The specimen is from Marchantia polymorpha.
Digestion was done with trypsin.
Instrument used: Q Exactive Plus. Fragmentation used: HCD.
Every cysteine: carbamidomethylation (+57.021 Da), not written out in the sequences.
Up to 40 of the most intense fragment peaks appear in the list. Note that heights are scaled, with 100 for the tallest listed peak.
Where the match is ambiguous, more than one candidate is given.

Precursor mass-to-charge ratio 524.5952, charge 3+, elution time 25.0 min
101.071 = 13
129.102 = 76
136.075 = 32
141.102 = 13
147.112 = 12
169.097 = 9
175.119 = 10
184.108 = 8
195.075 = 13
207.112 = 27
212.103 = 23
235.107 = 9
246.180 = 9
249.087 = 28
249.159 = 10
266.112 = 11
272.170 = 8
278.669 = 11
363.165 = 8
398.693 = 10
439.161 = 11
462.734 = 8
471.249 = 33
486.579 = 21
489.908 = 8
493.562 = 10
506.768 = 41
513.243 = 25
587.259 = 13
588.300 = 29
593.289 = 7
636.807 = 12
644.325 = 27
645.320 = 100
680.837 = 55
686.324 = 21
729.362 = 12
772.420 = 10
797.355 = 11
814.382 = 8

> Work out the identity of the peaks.
175.12: y1, 272.17: y2, 278.67: y4^2, 471.25: y7^2, 506.77: y8^2, 588.30: y9^2, 645.32: y10^2, 680.84: y11^2, 729.36: y12^2, 486.58: y12^3, 212.10: b2, 462.73: y7-NH3^2, 636.81: y10-NH3^2, 195.08: b2-NH3, 266.11: b3-NH3, 184.11: a2, 141.10: int PA-CO, 169.10: int PA, 207.11: int YA-CO, 235.11: int YA, 363.17: int YAQ, 101.07: imm. Q, 136.08: imm. Y

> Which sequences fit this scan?
NPANYAQQEQRPR (firm)